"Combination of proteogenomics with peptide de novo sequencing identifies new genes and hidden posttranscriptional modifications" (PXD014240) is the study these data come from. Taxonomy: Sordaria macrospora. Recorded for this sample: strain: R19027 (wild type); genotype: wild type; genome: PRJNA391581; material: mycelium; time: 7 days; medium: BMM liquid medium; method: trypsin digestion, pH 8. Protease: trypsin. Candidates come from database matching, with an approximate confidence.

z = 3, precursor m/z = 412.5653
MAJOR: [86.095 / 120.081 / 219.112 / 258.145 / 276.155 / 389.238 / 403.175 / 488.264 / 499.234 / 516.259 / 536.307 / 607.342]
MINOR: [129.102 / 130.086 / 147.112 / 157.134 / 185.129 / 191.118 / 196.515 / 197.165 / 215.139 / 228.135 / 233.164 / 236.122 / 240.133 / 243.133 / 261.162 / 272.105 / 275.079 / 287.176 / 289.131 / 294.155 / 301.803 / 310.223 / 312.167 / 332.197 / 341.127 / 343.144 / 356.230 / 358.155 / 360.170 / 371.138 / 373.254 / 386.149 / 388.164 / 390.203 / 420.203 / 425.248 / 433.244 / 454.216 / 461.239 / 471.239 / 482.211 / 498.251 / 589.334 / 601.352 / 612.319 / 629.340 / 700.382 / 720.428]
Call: KC[Carbamidomethyl]NILAFLEK
Confidence: confident, 99%
Close rivals: none close
From protein: LsmAD domain-containing protein (SMACR_04147, A0A8S8ZR90) | Protein positions: 591-600 | Organism: Sordaria macrospora
Ions assigned:
86.095,imm(L/I)
120.081,imm(F)
129.102,y1-H2O+
130.086,y1-NH3+
147.112,y1+
157.134,int. LA-CO
185.129,int. LA
191.118,int. AF-CO
215.139,int. LE-CO
219.112,int. AF
228.135,int. NI
233.164,int. FL-CO
243.133,int. LE
258.145,y2-H2O+
261.162,int. FL
272.105,b2-NH3+
275.079,int. C[Carbamidomethyl]N
276.155,y2+
289.131,b2+
332.197,int. LAF
386.149,b3-NH3+
388.164,int. C[Carbamidomethyl]NI
389.238,y3+
390.203,int. FLE
403.175,b3+
461.239,int. AFLE
488.264,a4+
498.251,b4-H2O+
499.234,b4-NH3+
516.259,b4+
536.307,y4+
589.334,y5-H2O+
607.342,y5+
612.319,b5-NH3+
629.340,b5+
700.382,b6+
720.428,y6+